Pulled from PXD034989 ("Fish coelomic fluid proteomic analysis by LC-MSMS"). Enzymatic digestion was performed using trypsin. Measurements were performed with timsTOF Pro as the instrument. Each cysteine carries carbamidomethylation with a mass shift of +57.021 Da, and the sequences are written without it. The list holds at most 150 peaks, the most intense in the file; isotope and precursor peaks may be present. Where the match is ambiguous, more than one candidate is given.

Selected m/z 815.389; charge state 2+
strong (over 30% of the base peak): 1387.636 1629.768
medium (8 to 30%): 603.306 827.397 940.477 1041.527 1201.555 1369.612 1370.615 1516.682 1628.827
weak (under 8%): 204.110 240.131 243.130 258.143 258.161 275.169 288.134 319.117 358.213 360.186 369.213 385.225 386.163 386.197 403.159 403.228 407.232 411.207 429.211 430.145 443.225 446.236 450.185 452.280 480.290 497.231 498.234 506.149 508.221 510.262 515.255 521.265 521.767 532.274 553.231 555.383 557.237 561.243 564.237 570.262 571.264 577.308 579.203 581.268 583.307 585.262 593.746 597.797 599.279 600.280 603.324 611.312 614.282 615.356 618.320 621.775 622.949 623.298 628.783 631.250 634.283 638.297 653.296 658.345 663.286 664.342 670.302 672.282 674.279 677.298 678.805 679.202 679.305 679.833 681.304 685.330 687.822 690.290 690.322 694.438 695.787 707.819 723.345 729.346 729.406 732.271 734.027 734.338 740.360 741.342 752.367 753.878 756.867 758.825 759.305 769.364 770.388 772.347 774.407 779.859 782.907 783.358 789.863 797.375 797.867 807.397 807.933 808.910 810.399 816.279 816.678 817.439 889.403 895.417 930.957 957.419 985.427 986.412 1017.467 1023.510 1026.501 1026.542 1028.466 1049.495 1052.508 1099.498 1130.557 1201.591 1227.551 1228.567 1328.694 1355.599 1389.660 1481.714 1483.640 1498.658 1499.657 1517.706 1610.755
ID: IEWCTISHAEQQK
How sure: confident
Alternative assignments: none close
PTMs: only the fixed ones | Chemical formula: C70H108N20O23S | Explained intensity: 65% | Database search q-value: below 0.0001 | Order not fixed by the main ion series: none
Peak annotations: 243.13: b2 | 258.14: y2-NH3 | 275.17: y2 | 386.16: internal EQQ | 386.20: y3-NH3 | 403.23: y3 | 411.21: b3-H2O | 429.21: b3 | 521.27: y9^2+ | 521.77: y9^2+ iso1 | 532.27: y4 | 561.24: internal WCTI | 603.31: y5 | 614.28: b10^2+ | 672.28: b5-H2O | 690.29: b5 | 723.35: y6-NH3 | 740.36: y6 | 827.40: y7 | 940.48: y8 | 1023.51: y9-H2O | 1041.53: y9 | 1201.56: y10 | 1227.55: b10 | 1355.60: b11 | 1369.61: y11-H2O | 1370.62: y11-H2O iso1 | 1387.64: y11 | 1483.64: b12 | 1498.66: y12-H2O | 1499.66: y12-H2O iso1 | 1516.68: y12 | 1629.77: precursor